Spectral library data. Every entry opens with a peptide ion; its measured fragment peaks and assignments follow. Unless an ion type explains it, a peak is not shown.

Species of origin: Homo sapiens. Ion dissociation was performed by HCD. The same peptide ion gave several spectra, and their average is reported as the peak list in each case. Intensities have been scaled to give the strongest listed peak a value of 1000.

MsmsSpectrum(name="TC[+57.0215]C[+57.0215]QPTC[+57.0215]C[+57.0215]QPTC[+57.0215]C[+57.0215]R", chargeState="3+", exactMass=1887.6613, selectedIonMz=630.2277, mz=[101.072, 133.042, 175.118, 289.096, 321.069, 335.148, 347.145, 495.181, 546.181, 596.229, 612.718, 621.725, 675.271, 693.282, 804.316, 821.340, 964.346, 965.348, 966.346, 981.372, 982.375, 983.372], abundance=[74, 387, 131, 117, 46, 76, 127, 90, 46, 128, 47, 171, 66, 1000, 80, 87, 47, 50, 58, 68, 72, 88], label=["imm(Q)", "imm(C(cam))", "y_1+", "C[+57.0215]Q internal", "C[+57.0215]C[+57.0215] internal", "y_2+", "y_5++", "y_3+", "C[+57.0215]C[+57.0215]QP internal", "y_4+", "y_9-H2O++", "y_9++", "y_5-H2O+", "y_5+", "y_6-NH3+", "y_6+", "y_7-NH3+", "y_7-NH3+ iso1", "y_7-NH3+ iso2", "y_7+", "y_7+ iso1", "y_7+ iso2"])
Est. probability: 0.99